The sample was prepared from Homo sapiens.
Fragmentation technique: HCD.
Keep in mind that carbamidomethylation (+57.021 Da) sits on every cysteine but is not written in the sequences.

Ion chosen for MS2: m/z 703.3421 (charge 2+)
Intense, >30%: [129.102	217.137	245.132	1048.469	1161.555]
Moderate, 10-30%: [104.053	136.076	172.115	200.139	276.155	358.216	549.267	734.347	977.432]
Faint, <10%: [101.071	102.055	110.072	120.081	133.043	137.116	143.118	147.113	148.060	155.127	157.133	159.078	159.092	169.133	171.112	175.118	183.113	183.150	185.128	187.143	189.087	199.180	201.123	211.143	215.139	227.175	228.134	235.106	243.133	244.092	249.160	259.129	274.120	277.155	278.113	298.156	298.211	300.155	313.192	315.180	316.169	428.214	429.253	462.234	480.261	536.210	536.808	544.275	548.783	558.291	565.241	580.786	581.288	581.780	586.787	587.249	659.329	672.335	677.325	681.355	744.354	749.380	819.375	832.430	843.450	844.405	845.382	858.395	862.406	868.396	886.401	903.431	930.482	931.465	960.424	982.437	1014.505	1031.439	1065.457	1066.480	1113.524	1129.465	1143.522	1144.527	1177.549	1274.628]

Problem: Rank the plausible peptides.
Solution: MLLADQGQSWKE
Confidence: near certain, 99%

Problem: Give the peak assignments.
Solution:
* 148.060 = y1
* 276.155 = y2
* 462.234 = y3
* 549.267 = y4
* 677.325 = y5
* 734.347 = y6
* 862.406 = y7
* 977.432 = y8
* 1048.469 = y9
* 1161.555 = y10
* 1274.628 = y11
* 245.132 = b2
* 358.216 = b3
* 429.253 = b4
* 544.275 = b5
* 672.335 = b6
* 259.129 = y2-NH3
* 845.382 = y7-NH3
* 1031.439 = y9-NH3
* 1144.527 = y10-NH3
* 217.137 = a2
* 157.133 = internal LA-CO
* 185.128 = internal LA
* 199.180 = internal LL-CO
* 227.175 = internal LL
* 244.092 = internal DQ
* 274.120 = internal SW
* 298.211 = internal LLA
* 300.155 = internal LAD
* 315.180 = internal WK
* 428.214 = internal LADQ
* 101.071 = immonium Q
* 102.055 = immonium E
* 104.053 = immonium M
* 159.092 = immonium W

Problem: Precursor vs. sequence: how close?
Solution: The calculated m/z is 703.3427, so the error is -0.8 ppm.

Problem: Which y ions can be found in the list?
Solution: y1, y2, y3, y4, y5, y6, y7, y8, y9, y10 and y11.

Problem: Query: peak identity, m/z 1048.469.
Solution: It is y9 at m/z 1048.469: the last 9 residues (ADQGQSWKE), charge 1+.

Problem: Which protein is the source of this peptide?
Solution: Glutathione S-transferase P (GSTP1, P09211), residues 20 to 31.